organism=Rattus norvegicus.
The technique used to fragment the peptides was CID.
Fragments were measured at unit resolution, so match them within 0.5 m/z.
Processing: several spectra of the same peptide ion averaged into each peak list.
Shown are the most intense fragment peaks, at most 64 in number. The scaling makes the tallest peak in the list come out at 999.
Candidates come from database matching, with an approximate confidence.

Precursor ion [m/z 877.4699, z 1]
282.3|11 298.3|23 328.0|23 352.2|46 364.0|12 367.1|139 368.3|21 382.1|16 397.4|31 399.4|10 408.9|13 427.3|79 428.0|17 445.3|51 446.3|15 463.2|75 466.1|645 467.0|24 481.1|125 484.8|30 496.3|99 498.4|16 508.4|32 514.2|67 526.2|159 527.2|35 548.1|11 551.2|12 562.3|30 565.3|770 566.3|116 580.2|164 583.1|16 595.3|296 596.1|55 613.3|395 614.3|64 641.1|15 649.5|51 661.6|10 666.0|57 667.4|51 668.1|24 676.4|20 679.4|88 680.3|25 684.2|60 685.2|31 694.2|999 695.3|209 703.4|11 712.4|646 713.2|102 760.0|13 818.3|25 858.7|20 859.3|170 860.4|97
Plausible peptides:
* VVVVESVM[Oxidation] (prob. 0.99)
Modified residues: oxidation on M8 | Source protein: Sodium- and chloride-dependent creatine transporter 1 (Slc6a8, P28570) | Residues: 628-635 | Order taken from the database: none
Fragment annotation:
mz,ion
712.4,b_7
613.3,b_6
595.3,b_6-H2O
580.2,y_5
526.2,b_5
481.1,y_4
679.4,y_6
614.3,b_6+i
527.2,b_5+i
680.3,y_6+i